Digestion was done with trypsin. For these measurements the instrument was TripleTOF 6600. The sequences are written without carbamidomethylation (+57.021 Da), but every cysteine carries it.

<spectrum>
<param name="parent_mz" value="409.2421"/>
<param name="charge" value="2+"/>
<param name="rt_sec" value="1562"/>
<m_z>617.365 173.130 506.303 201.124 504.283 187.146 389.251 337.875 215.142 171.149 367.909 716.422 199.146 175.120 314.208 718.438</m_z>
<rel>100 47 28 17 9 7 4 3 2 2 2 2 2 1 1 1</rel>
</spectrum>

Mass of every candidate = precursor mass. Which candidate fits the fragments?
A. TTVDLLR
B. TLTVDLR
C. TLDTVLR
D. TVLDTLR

Answer D: TVLDTLR. Matched ions (b and y): 2 for A, 3 for B, 3 for C and 7 for D.

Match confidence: very high
What each peak is:
173.13 a2+
175.12 y1+
187.15 int(TL-CO)
201.12 b2+
215.14 int(TL)
314.21 b3+
389.25 y3+
504.28 y4+
617.37 y5+
716.42 y6+